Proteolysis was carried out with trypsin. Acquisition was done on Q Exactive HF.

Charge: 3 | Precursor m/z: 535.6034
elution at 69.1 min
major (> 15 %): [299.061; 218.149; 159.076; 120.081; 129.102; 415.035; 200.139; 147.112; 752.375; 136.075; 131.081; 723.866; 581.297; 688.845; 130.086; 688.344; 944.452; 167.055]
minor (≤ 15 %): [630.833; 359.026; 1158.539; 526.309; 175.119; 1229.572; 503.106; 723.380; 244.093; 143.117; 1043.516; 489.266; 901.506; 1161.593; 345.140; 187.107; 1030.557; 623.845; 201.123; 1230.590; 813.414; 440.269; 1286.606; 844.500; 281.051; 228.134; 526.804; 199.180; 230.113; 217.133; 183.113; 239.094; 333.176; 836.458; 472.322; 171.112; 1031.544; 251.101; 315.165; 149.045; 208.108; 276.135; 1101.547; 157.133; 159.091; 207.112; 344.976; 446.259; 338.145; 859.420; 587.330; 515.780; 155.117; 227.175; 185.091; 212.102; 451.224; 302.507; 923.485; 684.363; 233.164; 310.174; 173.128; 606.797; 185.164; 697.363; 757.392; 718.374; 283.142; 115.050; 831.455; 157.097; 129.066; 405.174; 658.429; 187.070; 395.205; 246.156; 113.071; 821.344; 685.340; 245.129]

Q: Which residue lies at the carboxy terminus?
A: K (lysine).

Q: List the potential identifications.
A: TGADVMEALRDIDAK
Reliability: firm, 99%

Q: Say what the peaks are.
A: y1-H2O+ at 129.102; y1-NH3+ at 130.086; a2+ at 131.081; y1+ at 147.112; b2+ at 159.076; y2-H2O+ at 200.139; y2-NH3+ at 201.123; b3-H2O+ at 212.102; y2+ at 218.149; b3+ at 230.113; int(GAD) at 244.093; y3-H2O+ at 315.165; y3+ at 333.176; b4+ at 345.140; y4+ at 446.259; y9++ at 515.780; y10++ at 581.297; y11++ at 630.833; y12++ at 688.344; y12++ 13C at 688.845; y13++ at 723.866; y14++ at 752.375; y8+ at 901.506; y9+ at 1030.557; y10+ at 1161.593

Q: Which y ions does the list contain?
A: y1, y2, y3, y4, y8, y9, y10, y11, y12, y13 and y14.